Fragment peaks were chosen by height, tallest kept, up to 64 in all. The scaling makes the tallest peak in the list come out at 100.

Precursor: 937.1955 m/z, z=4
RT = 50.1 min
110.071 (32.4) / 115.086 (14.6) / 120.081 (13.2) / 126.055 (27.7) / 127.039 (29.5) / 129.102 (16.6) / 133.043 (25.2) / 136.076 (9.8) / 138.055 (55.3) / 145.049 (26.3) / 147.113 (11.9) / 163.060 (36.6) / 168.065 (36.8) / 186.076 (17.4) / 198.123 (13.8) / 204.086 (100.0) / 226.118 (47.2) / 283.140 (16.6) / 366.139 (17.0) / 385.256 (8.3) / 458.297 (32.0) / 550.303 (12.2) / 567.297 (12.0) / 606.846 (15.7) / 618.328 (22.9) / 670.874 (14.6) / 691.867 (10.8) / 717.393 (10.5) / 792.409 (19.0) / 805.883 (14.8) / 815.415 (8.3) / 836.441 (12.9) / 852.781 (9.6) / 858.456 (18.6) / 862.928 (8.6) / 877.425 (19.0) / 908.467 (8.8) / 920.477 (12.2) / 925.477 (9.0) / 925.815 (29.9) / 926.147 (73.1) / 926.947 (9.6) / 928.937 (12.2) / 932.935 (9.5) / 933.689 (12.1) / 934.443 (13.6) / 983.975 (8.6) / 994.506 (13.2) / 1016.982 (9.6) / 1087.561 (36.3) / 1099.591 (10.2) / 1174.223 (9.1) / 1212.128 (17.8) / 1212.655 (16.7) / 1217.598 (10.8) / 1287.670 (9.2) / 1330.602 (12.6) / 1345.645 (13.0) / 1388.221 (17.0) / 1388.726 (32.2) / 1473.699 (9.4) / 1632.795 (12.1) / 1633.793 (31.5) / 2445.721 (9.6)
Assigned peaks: 147.113: y1; 458.297: y4; 618.328: y5; 717.393: y6; 877.425: y7; 1087.561: y9; 1345.645: y11; 1473.699: y12; 805.883: y13^2; 926.947: y15^2; 983.975: y16^2; 1174.223: y29^3; 226.118: b2; 283.140: b3; 792.409: b7; 1099.591: b10; 550.303: b10^2; 606.846: b11^2; 670.874: b12^2; 129.102: y1-H2O; 198.123: a2; 932.935: precursor-NH3^4; 110.071: immonium H; 133.043: immonium C(cam)
Ranking:
1. PQGPQQRPPLLQQC[+57.0215]C[+47.9847]NELHQEEPLC[+57.0215]VC[+57.0215]PTLK [85%]
Molecular formula: C156H253N47O52S4
Calculated mass: 3744.7481 Da
Cleavages seen: 17 of 30
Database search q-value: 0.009

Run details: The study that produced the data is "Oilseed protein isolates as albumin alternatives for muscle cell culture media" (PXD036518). Sample conditions: organism: Brassica napus; material: rapeseed protein isolate; extract: alkaline extraction, acid precipitation, soluble at pH 7.2, ultrafiltration 3 kDa. Proteins were cut into peptides with trypsin. Recorded with HCD fragmentation (instrument: Orbitrap Exploris 480).